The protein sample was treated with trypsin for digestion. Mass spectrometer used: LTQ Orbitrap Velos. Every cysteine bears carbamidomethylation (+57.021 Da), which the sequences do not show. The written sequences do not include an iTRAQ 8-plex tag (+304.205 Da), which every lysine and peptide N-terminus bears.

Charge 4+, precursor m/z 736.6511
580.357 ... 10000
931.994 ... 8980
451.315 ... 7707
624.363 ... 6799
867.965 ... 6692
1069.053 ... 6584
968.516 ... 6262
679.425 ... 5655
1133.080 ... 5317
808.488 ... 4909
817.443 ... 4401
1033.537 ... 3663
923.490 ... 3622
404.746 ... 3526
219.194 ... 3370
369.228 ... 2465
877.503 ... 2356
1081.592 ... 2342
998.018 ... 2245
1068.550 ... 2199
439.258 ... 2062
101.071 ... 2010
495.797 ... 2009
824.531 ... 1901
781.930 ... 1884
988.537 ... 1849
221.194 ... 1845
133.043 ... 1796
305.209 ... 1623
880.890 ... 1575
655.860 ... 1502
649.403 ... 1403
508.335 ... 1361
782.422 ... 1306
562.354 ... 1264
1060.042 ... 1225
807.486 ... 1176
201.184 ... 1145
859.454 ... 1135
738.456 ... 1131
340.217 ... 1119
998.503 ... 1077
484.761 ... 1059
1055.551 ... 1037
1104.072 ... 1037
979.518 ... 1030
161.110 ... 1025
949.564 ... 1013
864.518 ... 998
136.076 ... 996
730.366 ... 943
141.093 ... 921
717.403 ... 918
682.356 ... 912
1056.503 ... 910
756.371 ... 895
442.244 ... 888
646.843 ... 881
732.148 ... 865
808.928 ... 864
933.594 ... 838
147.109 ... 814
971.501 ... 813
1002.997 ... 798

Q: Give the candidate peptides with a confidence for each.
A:
  YGVIACIQTAENRVDAAQVEK (secure)

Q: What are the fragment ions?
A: Q immonium at 101.071, C(cam) immonium at 133.043, Y immonium at 136.076, y(3)²⁺ at 340.217, y(1) at 451.315, y(2)-H2O at 562.354, y(2) at 580.357, b(3) at 624.363, y(3) at 679.425, y(10)²⁺ at 717.403, p-H2O⁴⁺ at 732.148, y(11)²⁺ at 781.930, y(4) at 807.486, b(5) at 808.488, y(12)-NH3²⁺ at 808.928, y(12)²⁺ at 817.443, y(13)-NH3²⁺ at 859.454, y(13)²⁺ at 867.965, y(14)-NH3²⁺ at 923.490, y(14)²⁺ at 931.994, y(6) at 949.564, b(6) at 968.516, y(15)²⁺ at 988.537, b(15)²⁺ at 998.018, b(16)²⁺ at 1033.537, b(17)-H2O²⁺ at 1060.042, y(16)²⁺ at 1068.550, b(17)²⁺ at 1069.053, b(7) at 1081.592, y(17)²⁺ at 1104.072, b(18)²⁺ at 1133.080

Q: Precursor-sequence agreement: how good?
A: Calculated m/z: 736.6509; error: +0.3 ppm.

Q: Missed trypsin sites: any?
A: Yes; the enzyme missed 1, after R13.

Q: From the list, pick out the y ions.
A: y1, y2, y3, y4, y6, y10, y11, y12, y13, y14, y15, y16 and y17.

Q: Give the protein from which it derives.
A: Uncharacterized protein (PTTT1_LOCUS44190, A0A8J9XB89), residues 85 to 105.